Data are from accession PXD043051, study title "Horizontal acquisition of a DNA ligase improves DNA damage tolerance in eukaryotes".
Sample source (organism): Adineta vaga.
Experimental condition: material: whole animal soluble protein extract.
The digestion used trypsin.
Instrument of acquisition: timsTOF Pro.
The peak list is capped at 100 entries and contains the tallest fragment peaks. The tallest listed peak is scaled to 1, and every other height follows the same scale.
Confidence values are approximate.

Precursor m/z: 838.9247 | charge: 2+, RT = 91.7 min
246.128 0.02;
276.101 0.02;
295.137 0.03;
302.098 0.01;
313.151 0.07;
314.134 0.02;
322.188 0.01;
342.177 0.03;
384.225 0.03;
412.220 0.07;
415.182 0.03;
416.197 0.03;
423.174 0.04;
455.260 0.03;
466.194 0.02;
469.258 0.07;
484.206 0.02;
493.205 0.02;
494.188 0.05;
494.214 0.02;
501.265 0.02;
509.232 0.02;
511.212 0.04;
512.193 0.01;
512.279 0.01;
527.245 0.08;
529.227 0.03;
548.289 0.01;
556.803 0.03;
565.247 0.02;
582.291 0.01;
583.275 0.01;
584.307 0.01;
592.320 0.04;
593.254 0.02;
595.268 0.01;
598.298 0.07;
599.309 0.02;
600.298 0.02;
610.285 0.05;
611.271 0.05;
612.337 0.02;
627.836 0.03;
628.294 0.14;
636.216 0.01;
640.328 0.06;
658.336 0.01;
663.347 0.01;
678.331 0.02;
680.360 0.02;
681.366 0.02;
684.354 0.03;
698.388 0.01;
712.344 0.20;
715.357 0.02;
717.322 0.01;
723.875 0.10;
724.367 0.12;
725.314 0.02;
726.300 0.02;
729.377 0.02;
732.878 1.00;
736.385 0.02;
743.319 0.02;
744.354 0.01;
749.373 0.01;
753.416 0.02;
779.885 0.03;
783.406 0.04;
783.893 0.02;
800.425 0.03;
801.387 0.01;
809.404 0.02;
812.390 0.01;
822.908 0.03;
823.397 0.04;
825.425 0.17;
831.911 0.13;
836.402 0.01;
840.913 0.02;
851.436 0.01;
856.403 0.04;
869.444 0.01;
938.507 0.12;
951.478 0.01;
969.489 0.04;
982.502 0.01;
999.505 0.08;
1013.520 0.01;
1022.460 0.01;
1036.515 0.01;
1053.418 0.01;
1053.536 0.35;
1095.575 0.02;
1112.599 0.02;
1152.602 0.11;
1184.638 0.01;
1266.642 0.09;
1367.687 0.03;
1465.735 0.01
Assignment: VNQIGSVTEAIAAC[+57.0215]IM 90%
Modifications: carbamidomethylation on C14
Molecular formula: C70H121N19O24S2
Precursor error: +4.5 ppm
Matched intensity: 8%
Cleavages seen: 10 of 15
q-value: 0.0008
Source protein: Enolase (OKA104_LOCUS20160, A0A813ZLY1)
Measured neutral mass: 1675.835 Da
Specificity: one end was not made by the enzyme
Order not fixed by the main ion series: V1-Q3, T8-E9, C14-M16
Matched peaks:
342.177 b3
423.174 y3
455.260 b4
494.214 y4
512.279 b5
565.247 y5
582.291 b6-NH3
599.309 b6
678.331 y6
680.360 b7-H2O
681.366 b7-NH3
698.388 b7
749.373 y7
982.502 b10-NH3
999.505 b10
1095.575 b11-NH3
1112.599 b11